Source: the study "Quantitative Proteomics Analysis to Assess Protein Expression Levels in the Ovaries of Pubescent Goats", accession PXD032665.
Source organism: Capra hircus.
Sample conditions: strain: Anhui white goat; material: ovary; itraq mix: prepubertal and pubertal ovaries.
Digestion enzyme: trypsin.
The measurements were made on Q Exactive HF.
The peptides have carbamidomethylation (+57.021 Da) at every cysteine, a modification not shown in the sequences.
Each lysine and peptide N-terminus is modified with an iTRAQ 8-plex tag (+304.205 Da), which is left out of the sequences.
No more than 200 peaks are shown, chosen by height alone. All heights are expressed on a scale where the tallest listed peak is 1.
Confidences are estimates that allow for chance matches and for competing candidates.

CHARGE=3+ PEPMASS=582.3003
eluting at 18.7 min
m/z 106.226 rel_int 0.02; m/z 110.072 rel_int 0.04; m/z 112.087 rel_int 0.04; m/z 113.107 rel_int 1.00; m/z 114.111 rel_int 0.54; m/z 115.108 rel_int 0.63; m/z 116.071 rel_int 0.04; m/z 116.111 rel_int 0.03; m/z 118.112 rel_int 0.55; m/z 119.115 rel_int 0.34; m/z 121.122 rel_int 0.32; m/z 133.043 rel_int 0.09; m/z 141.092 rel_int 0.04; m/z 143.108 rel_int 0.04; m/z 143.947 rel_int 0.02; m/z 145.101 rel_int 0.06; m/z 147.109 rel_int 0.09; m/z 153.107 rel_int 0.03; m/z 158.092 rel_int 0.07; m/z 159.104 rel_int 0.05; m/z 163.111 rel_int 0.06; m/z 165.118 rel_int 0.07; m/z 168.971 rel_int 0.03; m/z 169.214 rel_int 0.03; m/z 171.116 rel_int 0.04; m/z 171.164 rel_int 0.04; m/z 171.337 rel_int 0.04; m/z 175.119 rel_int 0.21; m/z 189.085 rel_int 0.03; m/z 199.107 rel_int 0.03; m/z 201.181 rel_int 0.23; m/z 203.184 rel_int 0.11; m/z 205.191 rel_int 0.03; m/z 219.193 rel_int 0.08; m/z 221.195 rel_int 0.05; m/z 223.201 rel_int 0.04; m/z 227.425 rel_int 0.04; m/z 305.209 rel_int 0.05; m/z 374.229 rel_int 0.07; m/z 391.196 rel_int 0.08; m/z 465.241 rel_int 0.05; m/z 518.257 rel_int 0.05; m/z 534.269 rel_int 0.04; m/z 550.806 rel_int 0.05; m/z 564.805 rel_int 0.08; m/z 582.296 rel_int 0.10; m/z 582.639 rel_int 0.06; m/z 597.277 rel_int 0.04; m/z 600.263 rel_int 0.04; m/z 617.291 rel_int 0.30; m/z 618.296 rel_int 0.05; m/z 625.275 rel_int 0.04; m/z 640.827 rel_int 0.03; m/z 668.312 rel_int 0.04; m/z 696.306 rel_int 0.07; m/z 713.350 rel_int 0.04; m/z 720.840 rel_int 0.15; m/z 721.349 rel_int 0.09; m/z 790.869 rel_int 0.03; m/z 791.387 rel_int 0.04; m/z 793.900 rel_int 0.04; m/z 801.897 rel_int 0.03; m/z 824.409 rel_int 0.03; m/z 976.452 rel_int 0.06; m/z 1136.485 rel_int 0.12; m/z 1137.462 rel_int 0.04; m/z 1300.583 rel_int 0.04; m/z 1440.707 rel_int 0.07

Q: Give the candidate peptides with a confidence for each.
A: {"CCAKPESER": "98%"}

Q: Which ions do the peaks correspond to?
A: 175.119 y1, 391.196 y3, 617.291 y5, 640.827 y8++, 465.241 b1, 625.275 b2, 696.306 b3, 564.805 b4++, 158.092 y1-NH3, 600.263 y5-NH3, 597.277 a2, 668.312 a3, 112.087 imm R-NH3, 133.043 imm C(cam), 113.107 tag reporter, 114.111 tag reporter, 115.108 tag reporter, 116.111 tag reporter, 118.112 tag reporter, 119.115 tag reporter, 121.122 tag reporter, 618.296 y5 13C